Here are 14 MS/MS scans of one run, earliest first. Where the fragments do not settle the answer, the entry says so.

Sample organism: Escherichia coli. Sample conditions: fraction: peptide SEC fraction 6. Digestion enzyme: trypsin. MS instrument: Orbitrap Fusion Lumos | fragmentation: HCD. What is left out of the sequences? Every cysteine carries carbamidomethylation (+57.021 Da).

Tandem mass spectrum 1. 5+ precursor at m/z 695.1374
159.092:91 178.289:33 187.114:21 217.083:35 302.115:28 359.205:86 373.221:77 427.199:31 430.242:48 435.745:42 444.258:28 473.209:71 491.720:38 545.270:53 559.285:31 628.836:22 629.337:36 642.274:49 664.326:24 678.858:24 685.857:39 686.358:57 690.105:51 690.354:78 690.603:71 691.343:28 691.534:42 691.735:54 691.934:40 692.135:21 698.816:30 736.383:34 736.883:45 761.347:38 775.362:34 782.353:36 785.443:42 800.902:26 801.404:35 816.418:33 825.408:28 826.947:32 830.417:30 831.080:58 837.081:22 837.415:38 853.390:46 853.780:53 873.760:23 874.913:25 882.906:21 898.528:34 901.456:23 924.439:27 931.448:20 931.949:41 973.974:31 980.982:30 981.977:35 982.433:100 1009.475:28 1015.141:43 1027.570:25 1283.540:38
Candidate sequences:
1. LEHLCEAEWDLLVVDEAHHLVW[Oxidation]SEDAPSR: 20%
2. LEHLCEAEWDLLVVDEAH[Oxidation]HLVWSEDAPSR: 5%
3. LEHLCEAEWDLLVVDEAHH[Oxidation]LVWSEDAPSR: 5%
Peak identities for the first candidate: [(359.205, "y3"), (430.242, "y4"), (545.270, "y5"), (761.347, "y7"), (882.906, "y15^2"), (981.977, "y17^2"), (873.760, "y22^3"), (782.353, "b6"), (853.390, "b7"), (427.199, "b7^2"), (982.433, "b8"), (491.720, "b8^2"), (1283.540, "b10"), (642.274, "b10^2"), (698.816, "b11^2"), (837.081, "b21^3"), (473.209, "y8-18^2"), (691.534, "precursor-18^5"), (691.735, "precursor-17^5"), (159.092, "imm W"), (691.934, "precursor-17^5+i"), (692.135, "precursor-17^5+2i"), (837.415, "b21^3+i")]

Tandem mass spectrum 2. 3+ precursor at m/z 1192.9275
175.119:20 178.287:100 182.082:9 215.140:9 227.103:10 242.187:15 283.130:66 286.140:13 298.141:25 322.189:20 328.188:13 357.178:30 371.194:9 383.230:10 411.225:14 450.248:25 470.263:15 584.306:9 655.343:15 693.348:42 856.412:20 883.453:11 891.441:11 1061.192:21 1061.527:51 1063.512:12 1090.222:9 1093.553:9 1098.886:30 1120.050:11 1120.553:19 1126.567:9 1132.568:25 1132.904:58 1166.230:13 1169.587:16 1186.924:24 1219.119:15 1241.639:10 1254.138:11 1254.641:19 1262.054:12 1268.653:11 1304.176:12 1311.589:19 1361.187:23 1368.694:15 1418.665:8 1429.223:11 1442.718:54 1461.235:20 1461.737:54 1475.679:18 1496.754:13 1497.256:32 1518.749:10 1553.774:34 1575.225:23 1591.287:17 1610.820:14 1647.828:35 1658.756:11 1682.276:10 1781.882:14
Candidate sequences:
1. AVDAINAGQEAVVVLDQTPFYAESGGQVGDKGELK with an M+1 precursor: 70%
2. AVDAINAGQ[Deamidated]EAVVVLDQTPFYAESGGQVGDKGELK: 15%
Peak identities for the first candidate: [(1781.882, "y17"), (891.441, "y17^2"), (1063.512, "y20^2"), (1120.050, "y21^2"), (1169.587, "y22^2"), (1219.119, "y23^2"), (1268.653, "y24^2"), (1304.176, "y25^2"), (1368.694, "y26^2"), (1461.235, "y28^2"), (1496.754, "y29^2"), (1553.774, "y30^2"), (286.140, "b3"), (357.178, "b4"), (470.263, "b5"), (584.306, "b6"), (655.343, "b7"), (242.187, "y2-18"), (1186.924, "precursor-17^3"), (328.188, "internal VLD"), (1120.553, "y21^2+i"), (1461.737, "y28^2+i"), (1497.256, "y29^2+i")]

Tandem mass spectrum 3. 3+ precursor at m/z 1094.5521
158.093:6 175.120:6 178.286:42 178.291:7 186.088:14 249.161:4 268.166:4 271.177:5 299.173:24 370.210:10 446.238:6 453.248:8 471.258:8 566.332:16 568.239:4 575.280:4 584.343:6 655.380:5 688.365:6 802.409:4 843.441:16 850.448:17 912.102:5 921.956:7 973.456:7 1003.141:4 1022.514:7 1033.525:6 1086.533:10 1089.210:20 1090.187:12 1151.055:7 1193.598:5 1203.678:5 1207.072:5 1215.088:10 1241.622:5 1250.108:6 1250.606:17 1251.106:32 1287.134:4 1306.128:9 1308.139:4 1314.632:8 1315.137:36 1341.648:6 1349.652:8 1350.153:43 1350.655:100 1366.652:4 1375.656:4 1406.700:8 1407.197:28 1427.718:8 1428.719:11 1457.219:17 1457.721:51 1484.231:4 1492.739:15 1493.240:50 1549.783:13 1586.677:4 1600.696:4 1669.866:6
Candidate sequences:
1. NALATIAQAQEESLGDN[Deamidated]KPADDLLNLEGVDR: 30%
2. NALATIAQAQEESLGDNKPADDLLN[Deamidated]LEGVDR: 10%
3. NALATIAQAQEESLGDNKPADDLLNLEGVDR with an M+1 precursor: 10%
4. NALATIAQAQ[Deamidated]EESLGDNKPADDLLNLEGVDR: 5%
Peak identities for the first candidate: [(175.120, "y1"), (446.238, "y4"), (575.280, "y5"), (688.365, "y6"), (802.409, "y7"), (1250.108, "y23^2"), (1349.652, "y25^2"), (186.088, "b2"), (299.173, "b3"), (370.210, "b4"), (471.258, "b5"), (584.343, "b6"), (655.380, "b7"), (453.248, "b5-18"), (566.332, "b6-18"), (158.093, "a2"), (271.177, "a3")]

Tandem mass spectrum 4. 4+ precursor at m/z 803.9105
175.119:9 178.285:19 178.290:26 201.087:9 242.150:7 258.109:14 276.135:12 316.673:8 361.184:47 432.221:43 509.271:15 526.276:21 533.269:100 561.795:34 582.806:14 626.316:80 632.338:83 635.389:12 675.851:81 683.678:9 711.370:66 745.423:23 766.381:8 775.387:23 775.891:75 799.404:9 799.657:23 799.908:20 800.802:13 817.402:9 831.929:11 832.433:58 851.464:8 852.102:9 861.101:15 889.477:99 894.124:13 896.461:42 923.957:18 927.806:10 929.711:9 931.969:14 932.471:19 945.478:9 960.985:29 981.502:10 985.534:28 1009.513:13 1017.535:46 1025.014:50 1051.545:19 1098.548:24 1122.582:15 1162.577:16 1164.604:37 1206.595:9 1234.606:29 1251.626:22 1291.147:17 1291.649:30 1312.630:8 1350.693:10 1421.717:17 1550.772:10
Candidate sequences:
1. KHE[Methyl]IISEAEAEVAEIQEQFQSGLVTAGER: 70%
2. K[Methyl]HEIISEAEAEVAEIQEQFQSGLVTAGER: 15%
3. KHEIISE[Methyl]AEAEVAEIQEQFQSGLVTAGER: 5%
Peak identities for the first candidate: [(175.119, "y1"), (361.184, "y3"), (432.221, "y4"), (533.269, "y5"), (632.338, "y6"), (316.673, "y6^2"), (745.423, "y7"), (889.477, "y9"), (1017.535, "y10"), (509.271, "y10^2"), (1164.604, "y11"), (582.806, "y11^2"), (775.387, "y14^2"), (831.929, "y15^2"), (931.969, "y17^2"), (981.502, "y18^2"), (635.389, "b5"), (851.464, "b7"), (1051.545, "b9"), (526.276, "b9^2"), (1122.582, "b10"), (561.795, "b10^2"), (1251.626, "b11"), (626.316, "b11^2"), (1350.693, "b12"), (675.851, "b12^2"), (711.370, "b13^2"), (1550.772, "b14"), (775.891, "b14^2"), (832.433, "b15^2"), (896.461, "b16^2"), (960.985, "b17^2"), (1025.014, "b18^2"), (683.678, "b18^3"), (1098.548, "b19^2"), (1162.577, "b20^2"), (1234.606, "b22^2"), (1291.147, "b23^2"), (861.101, "b23^3"), (894.124, "b24^3"), (927.806, "b25^3"), (766.381, "y14-18^2"), (799.404, "precursor-18^4"), (799.657, "precursor-17^4"), (201.087, "internal EA"), (242.150, "internal IQ"), (258.109, "internal QE"), (276.135, "internal QF"), (799.908, "precursor-17^4+i"), (932.471, "y17^2+i"), (1291.649, "b23^2+i")]

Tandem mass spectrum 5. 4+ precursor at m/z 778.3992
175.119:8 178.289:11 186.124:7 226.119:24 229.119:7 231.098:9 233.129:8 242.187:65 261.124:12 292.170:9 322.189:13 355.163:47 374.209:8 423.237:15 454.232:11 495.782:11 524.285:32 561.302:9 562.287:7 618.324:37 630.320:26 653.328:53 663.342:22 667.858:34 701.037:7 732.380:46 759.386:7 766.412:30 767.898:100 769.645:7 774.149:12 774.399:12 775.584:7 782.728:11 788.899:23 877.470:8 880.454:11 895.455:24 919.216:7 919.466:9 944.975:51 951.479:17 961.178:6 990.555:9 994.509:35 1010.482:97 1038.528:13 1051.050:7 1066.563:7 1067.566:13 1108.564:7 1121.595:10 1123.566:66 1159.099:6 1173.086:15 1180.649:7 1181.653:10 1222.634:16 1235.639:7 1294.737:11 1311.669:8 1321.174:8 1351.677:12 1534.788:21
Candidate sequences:
1. LHK[Formyl]AHYVLMNVEAPQEVIDELETTFR: 85%
Formula: C139H216N36O43S; Calculated mass: 3109.5543 Da; Error: +4.3 ppm; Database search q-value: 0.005; Order taken from the database: L1-V7, P14-Q15
Peak identities: [(175.119, "y1"), (322.189, "y2"), (423.237, "y3"), (524.285, "y4"), (653.328, "y5"), (766.412, "y6"), (895.455, "y7"), (1010.482, "y8"), (1123.566, "y9"), (562.287, "y9^2"), (1222.634, "y10"), (1351.677, "y11"), (788.899, "y13^2"), (877.470, "b7"), (990.555, "b8"), (495.782, "b8^2"), (1121.595, "b9"), (561.302, "b9^2"), (1235.639, "b10"), (618.324, "b10^2"), (667.858, "b11^2"), (732.380, "b12^2"), (1534.788, "b13"), (767.898, "b13^2"), (880.454, "b15^2"), (944.975, "b16^2"), (630.320, "b16^3"), (994.509, "b17^2"), (663.342, "b17^3"), (1051.050, "b18^2"), (701.037, "b18^3"), (1108.564, "b19^2"), (1173.086, "b20^2"), (759.386, "b13-17^2"), (774.149, "precursor-17^4"), (226.119, "internal PQ"), (229.119, "internal VE"), (231.098, "internal ET"), (355.163, "internal PQE"), (454.232, "internal PQEV"), (774.399, "precursor-17^4+i")]

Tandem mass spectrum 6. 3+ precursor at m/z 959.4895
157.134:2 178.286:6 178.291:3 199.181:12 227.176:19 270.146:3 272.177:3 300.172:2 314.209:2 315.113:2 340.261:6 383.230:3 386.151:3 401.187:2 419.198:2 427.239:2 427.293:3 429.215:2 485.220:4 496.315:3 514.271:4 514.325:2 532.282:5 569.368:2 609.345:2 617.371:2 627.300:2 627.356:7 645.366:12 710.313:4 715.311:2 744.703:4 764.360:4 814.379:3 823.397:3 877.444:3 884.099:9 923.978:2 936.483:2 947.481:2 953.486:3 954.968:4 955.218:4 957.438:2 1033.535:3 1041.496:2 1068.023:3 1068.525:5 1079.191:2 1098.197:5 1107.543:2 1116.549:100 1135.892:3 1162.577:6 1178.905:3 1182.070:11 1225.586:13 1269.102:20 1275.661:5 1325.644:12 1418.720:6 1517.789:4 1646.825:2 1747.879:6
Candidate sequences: no reliable match

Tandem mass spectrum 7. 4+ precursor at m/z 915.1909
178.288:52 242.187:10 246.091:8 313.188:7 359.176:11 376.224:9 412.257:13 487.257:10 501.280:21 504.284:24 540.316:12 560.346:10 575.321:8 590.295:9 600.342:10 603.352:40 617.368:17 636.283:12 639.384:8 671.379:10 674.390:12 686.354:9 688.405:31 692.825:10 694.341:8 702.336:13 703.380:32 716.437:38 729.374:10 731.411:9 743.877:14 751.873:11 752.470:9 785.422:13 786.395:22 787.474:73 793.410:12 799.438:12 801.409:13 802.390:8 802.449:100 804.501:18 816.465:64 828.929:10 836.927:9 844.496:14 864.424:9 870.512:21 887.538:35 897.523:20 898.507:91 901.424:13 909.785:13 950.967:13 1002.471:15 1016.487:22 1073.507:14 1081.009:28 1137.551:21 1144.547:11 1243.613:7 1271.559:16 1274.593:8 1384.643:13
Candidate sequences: no reliable match

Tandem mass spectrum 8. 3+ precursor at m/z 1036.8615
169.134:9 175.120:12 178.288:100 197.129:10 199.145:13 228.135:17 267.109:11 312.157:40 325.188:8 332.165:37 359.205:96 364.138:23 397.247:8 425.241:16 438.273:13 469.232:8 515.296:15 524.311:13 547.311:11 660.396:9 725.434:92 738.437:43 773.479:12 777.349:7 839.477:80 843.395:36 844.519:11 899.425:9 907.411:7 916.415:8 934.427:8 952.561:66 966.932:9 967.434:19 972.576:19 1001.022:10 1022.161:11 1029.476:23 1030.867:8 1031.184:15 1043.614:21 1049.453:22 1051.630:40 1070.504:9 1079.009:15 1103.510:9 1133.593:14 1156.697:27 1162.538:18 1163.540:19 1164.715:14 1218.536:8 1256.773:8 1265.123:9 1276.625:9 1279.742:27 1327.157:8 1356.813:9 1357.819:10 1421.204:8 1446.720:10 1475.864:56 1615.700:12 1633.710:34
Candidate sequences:
1. INPIE[Methyl]DM[Oxidation]PYDE[Methyl]NGTPVDIVLNPLGVPSR: 60%
2. INPIED[Methyl]M[Oxidation]PYDE[Methyl]NGTPVDIVLNPLGVPSR: 25%
Peak identities for the first candidate: [(175.120, "y1"), (359.205, "y3"), (515.296, "y5"), (725.434, "y7"), (839.477, "y8"), (952.561, "y9"), (1051.630, "y10"), (1164.715, "y11"), (1279.742, "y12"), (1475.864, "y14"), (738.437, "y14^2"), (1133.593, "y21^2"), (228.135, "b2"), (325.188, "b3"), (438.273, "b4"), (843.395, "b7"), (1103.510, "b9"), (1218.536, "b10"), (1633.710, "b14"), (1327.157, "y24-18^2"), (1615.700, "b14-18"), (1030.867, "precursor-18^3"), (1031.184, "precursor-17^3"), (169.134, "internal PV-28"), (197.129, "internal PV"), (312.157, "internal PVD"), (425.241, "internal PVDI"), (469.232, "internal PIE[Methyl]D"), (524.311, "internal PVDIV")]

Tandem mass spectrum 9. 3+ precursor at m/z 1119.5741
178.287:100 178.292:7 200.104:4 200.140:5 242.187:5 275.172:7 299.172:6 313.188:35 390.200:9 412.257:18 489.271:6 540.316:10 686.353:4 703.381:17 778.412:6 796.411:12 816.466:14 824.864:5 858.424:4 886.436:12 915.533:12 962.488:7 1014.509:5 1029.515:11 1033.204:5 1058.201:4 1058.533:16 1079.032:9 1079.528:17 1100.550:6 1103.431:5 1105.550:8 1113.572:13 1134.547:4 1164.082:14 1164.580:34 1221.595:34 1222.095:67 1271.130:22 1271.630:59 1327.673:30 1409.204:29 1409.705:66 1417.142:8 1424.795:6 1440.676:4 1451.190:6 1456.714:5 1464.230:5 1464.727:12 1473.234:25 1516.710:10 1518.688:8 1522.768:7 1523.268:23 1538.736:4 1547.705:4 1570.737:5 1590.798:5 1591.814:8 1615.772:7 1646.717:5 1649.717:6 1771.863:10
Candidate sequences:
1. IAQVQYLVDGLEE[Methyl]IGVVCQQAGGHAAFVDAGK: 75%
2. IAQVQYLVDGLE[Methyl]EIGVVCQQAGGHAAFVDAGK: 10%
Peak identities for the first candidate: [(275.172, "y3"), (390.200, "y4"), (489.271, "y5"), (778.412, "y8"), (1029.515, "y11"), (1100.550, "y12"), (1516.710, "y15"), (1615.772, "y16"), (1771.863, "y18"), (886.436, "y18^2"), (1014.509, "y20^2"), (1079.032, "y21^2"), (1164.082, "y23^2"), (1221.595, "y24^2"), (1271.130, "y25^2"), (1327.673, "y26^2"), (1409.204, "y27^2"), (1473.234, "y28^2"), (1522.768, "y29^2"), (1058.201, "y30^3"), (313.188, "b3"), (412.257, "b4"), (540.316, "b5"), (703.381, "b6"), (816.466, "b7"), (915.533, "b8"), (1464.230, "y28-18^2"), (1464.727, "y28-17^2"), (686.353, "b6-17"), (1113.572, "precursor-18^3"), (200.104, "internal AQ"), (299.172, "internal AQV"), (1058.533, "y30^3+i"), (1079.528, "y21^2+i"), (1164.580, "y23^2+i"), (1222.095, "y24^2+i"), (1271.630, "y25^2+i"), (1409.705, "y27^2+i"), (1523.268, "y29^2+i")]

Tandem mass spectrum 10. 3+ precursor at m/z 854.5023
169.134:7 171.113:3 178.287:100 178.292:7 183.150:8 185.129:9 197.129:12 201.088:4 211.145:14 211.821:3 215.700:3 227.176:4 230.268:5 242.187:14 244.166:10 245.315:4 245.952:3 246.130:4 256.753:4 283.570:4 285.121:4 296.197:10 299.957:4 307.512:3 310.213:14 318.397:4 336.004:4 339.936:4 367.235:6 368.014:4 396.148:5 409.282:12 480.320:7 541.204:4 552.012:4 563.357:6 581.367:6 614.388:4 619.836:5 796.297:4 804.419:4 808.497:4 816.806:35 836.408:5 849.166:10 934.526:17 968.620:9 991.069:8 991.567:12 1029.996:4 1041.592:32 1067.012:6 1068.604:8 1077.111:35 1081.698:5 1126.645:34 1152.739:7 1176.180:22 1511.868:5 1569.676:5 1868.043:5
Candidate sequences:
1. LPVVATLNELSE[Methyl]EALIQILKEPK: 45%
2. LPVVATLNELSEE[Methyl]ALIQILKEPK: 45%
Peak identities for the first candidate: [(244.166, "y2"), (614.388, "y5"), (968.620, "y8"), (1081.698, "y9"), (1152.739, "y10"), (1511.868, "y13"), (1868.043, "y16"), (934.526, "y16^2"), (991.069, "y17^2"), (1041.592, "y18^2"), (1077.111, "y19^2"), (1126.645, "y20^2"), (1176.180, "y21^2"), (816.806, "y22^3"), (211.145, "b2"), (310.213, "b3"), (409.282, "b4"), (480.320, "b5"), (581.367, "b6"), (808.497, "b8"), (1068.604, "y19-17^2"), (563.357, "b6-18"), (183.150, "a2"), (169.134, "internal PV-28"), (171.113, "internal VA"), (185.129, "internal AL"), (197.129, "internal PV"), (201.088, "internal EA"), (227.176, "internal LI"), (242.187, "internal LK"), (296.197, "internal PVV"), (367.235, "internal PVVA"), (991.567, "y17^2+i")]

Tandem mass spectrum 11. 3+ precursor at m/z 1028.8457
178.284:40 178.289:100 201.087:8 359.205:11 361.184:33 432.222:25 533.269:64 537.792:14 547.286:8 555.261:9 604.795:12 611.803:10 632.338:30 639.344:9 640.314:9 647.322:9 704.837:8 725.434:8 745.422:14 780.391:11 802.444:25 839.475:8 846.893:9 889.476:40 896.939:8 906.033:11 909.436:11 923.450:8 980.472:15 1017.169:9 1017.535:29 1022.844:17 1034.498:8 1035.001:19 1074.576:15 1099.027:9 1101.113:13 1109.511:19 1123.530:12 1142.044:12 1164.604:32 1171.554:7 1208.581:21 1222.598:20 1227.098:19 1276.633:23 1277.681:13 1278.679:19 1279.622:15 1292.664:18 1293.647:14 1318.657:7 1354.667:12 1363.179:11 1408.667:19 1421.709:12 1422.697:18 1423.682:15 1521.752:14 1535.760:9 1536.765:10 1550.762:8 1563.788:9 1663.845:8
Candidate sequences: unidentified

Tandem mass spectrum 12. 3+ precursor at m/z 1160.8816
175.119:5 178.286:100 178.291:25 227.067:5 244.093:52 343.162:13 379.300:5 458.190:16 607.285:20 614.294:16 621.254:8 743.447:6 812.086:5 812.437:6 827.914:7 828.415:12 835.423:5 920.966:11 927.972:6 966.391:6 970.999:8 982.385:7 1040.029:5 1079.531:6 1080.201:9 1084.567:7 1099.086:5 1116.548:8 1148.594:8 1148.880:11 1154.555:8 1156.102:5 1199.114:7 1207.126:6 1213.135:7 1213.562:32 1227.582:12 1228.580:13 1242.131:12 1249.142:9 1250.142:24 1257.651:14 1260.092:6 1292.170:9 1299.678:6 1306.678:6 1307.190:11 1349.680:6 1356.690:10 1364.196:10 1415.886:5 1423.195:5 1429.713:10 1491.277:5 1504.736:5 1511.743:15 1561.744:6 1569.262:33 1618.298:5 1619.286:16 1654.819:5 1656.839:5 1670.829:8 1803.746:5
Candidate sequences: unassigned

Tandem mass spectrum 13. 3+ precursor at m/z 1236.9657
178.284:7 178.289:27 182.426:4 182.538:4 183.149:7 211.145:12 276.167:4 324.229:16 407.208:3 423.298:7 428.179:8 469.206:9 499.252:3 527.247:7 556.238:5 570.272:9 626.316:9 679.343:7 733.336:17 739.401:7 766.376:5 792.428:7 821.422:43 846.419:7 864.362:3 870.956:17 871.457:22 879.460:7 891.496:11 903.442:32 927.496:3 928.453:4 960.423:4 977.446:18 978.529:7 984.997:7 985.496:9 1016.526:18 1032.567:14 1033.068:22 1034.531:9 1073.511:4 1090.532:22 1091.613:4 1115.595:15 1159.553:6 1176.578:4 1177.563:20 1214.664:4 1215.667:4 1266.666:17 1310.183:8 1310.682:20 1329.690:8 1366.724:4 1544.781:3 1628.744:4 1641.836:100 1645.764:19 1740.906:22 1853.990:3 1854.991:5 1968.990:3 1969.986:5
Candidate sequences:
1. ALMMSTN[Deamidated]NILSPANGEPIIVPSQDVVLGLYYMTR: 65%
2. ALMMSTNN[Deamidated]ILSPANGEPIIVPSQDVVLGLYYMTR: 25%
Peak identities for the first candidate: [(276.167, "y2"), (407.208, "y3"), (570.272, "y4"), (733.336, "y5"), (846.419, "y6"), (903.442, "y7"), (1016.526, "y8"), (1115.595, "y9"), (1214.664, "y10"), (1329.690, "y11"), (1544.781, "y13"), (1641.836, "y14"), (821.422, "y14^2"), (1740.906, "y15"), (870.956, "y15^2"), (1853.990, "y16"), (927.496, "y16^2"), (1032.567, "y18^2"), (1266.666, "y23^2"), (1310.183, "y24^2"), (1366.724, "y25^2"), (864.362, "b8"), (977.446, "b9"), (1090.532, "b10"), (1177.563, "b11"), (1645.764, "b16"), (1968.990, "b19"), (960.423, "b9-17"), (1073.511, "b10-17"), (1159.553, "b11-18"), (1628.744, "b16-17"), (183.149, "internal PI-28"), (211.145, "internal PI"), (324.229, "internal PII"), (423.298, "internal PIIV"), (428.179, "internal PSQD"), (469.206, "internal PANGE"), (527.247, "internal PSQDV"), (626.316, "internal PSQDVV"), (871.457, "y15^2+i"), (1033.068, "y18^2+i"), (1215.667, "y10+i"), (1310.682, "y24^2+i"), (1854.991, "y16+i"), (1969.986, "b19+i")]

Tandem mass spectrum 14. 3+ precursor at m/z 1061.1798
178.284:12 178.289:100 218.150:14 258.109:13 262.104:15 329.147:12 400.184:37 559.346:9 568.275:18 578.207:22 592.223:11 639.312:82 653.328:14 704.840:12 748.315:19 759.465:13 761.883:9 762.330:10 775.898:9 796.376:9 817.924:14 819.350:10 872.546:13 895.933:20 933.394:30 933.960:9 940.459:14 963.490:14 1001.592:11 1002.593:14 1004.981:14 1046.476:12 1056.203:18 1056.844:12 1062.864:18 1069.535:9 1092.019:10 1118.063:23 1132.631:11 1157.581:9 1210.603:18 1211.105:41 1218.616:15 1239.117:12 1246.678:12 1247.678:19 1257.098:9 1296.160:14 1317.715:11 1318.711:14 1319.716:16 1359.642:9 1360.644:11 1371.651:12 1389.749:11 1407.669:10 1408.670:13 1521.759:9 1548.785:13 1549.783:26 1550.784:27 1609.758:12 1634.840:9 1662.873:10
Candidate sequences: not identified